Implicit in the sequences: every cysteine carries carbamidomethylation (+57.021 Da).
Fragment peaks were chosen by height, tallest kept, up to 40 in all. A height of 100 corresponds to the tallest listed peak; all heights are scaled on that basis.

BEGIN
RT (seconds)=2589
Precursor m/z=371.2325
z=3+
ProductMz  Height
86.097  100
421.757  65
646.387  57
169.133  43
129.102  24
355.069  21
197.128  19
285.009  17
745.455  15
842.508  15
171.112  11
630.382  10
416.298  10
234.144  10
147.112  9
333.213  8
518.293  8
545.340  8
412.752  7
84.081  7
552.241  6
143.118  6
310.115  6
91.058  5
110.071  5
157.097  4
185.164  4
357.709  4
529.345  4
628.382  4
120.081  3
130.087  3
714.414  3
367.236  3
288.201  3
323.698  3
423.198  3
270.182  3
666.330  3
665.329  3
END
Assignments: 84.08 is imm K-NH3 | 86.10 is imm L/I | 129.10 is y1-H2O | 130.09 is y1-NH3 | 143.12 is a2 | 147.11 is y1 | 157.10 is GV internal | 169.13 is VP-CO internal | 171.11 is b2 | 197.13 is VP internal | 270.18 is b3 | 323.70 is y5²⁺ | 367.24 is b4 | 412.75 is y7-H2O²⁺ | 416.30 is y3 | 421.76 is y7²⁺ | 545.34 is y4 | 628.38 is y5-H2O | 646.39 is y5 | 745.46 is y6 | 842.51 is y7
Interpretation: LGVPVTELRK (99%)
Calculated mass: 1110.6761 Da
Intensity explained: 77%
From protein: Malate dehydrogenase (mdh, A0A9R0NYX6)
Observed mass: 1110.676 Da
Stretches of unproven order: L1-G2, L8-R9
Further peaks fit a co-eluting peptide: DGHIELIVSK (3+, m/z 370.88): 234.14 is y2 | 310.12 is b3 | 333.21 is y3 | 423.20 is b4 | 552.24 is b5 | 665.33 is b6

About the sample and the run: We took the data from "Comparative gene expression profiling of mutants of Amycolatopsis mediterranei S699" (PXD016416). The specimen is from Amycolatopsis mediterranei S699. Experimental condition: material: cells. Protein cleavage by trypsin. MS instrument: Q Exactive.